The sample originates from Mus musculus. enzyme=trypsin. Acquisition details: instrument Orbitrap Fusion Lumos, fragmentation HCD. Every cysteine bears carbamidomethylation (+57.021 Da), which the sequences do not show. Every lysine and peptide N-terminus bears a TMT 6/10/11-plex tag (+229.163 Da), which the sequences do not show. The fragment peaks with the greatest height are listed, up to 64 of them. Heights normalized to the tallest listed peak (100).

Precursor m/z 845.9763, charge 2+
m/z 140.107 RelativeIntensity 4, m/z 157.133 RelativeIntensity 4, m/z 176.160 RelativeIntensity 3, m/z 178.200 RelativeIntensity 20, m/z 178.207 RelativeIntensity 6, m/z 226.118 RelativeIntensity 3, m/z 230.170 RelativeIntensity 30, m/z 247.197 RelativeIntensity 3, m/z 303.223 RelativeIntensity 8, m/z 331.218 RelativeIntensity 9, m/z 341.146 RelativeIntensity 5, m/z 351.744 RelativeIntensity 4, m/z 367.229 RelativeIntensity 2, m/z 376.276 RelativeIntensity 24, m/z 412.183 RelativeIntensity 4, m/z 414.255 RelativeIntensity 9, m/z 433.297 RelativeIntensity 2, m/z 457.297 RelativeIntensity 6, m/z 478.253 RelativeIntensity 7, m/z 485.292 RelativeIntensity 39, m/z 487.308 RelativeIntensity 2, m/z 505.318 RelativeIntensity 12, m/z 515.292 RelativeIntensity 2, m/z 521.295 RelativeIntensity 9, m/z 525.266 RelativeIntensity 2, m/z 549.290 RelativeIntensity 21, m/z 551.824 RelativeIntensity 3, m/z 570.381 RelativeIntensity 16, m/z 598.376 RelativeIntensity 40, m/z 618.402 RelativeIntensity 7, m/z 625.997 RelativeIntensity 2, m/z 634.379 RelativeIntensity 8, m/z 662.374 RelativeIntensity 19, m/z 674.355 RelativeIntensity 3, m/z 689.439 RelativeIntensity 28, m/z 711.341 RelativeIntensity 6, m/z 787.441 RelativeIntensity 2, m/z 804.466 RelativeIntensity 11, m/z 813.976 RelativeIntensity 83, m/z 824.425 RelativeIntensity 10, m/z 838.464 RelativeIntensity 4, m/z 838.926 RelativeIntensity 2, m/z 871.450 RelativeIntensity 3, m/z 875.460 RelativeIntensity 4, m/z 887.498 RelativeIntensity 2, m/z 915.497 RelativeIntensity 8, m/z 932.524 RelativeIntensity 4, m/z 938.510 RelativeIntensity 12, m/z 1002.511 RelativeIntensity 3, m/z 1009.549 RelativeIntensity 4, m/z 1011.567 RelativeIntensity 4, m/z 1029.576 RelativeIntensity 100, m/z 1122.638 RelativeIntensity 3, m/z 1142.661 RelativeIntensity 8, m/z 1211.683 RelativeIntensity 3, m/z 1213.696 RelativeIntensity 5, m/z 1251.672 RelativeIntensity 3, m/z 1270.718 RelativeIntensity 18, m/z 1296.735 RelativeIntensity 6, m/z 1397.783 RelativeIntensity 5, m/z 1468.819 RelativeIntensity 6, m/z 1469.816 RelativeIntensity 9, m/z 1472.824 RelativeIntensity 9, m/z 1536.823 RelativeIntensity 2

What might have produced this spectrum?
TM(ox)AIPQDALEK [99%]

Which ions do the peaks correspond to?
226.118  internal PQ
230.170  cleaved tag
303.223  a1
331.218  b1
341.146  internal PQD
376.276  y1
412.183  internal PQDA
414.255  b2-CH4SO
478.253  b2
485.292  b3-CH4SO
487.308  y2-H2O
505.318  y2
515.292  y7++
521.295  a3
525.266  internal PQDAL
549.290  b3
598.376  b4-CH4SO
618.402  y3
634.379  a4
662.374  b4
689.439  y4
787.441  y5-NH3
804.466  y5
813.976  precursor-CH4SO++
915.497  y6-NH3
932.524  y6
938.510  b7-CH4SO
1002.511  b7
1009.549  b8-CH4SO
1011.567  y7-H2O
1029.576  y7
1122.638  b9-CH4SO
1142.661  y8
1213.696  y9
1251.672  b10-CH4SO
1296.735  y10-CH4SO

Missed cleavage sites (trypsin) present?
There are none.